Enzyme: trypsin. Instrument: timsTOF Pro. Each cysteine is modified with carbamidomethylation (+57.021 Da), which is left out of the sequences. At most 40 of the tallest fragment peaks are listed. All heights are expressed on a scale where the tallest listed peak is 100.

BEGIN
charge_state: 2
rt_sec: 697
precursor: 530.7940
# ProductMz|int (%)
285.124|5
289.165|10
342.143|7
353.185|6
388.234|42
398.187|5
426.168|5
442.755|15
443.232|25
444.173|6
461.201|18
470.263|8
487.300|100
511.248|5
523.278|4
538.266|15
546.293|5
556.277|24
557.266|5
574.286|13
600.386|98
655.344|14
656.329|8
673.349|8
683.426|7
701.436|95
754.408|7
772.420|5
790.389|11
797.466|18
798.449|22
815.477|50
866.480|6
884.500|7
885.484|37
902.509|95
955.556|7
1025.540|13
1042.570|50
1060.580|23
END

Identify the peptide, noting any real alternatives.
1. SASNTLVVGGR (0.99)

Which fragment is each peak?
289.165 is y3, 388.234 is y4, 487.300 is y5, 600.386 is y6, 701.436 is y7, 815.477 is y8, 902.509 is y9, 461.201 is b5, 574.286 is b6, 673.349 is b7, 772.420 is b8, 683.426 is y7-H2O, 797.466 is y8-H2O, 798.449 is y8-NH3, 884.500 is y9-H2O, 885.484 is y9-NH3, 442.755 is y9-H2O^2, 342.143 is b4-H2O, 444.173 is b5-NH3, 556.277 is b6-H2O, 557.266 is b6-NH3, 655.344 is b7-H2O, 656.329 is b7-NH3, 754.408 is b8-H2O, 546.293 is a6, 1060.580 is precursor

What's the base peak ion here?
The signal at m/z 487.300 is annotated y5: the last 5 residues (VVGGR), charge 1+.

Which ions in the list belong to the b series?
b5, b6, b7 and b8.

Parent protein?
Voltage-dependent anion-selective channel protein (L914_15470, W2MP03), residues 214 to 224; number of other genes with the same peptide: 1.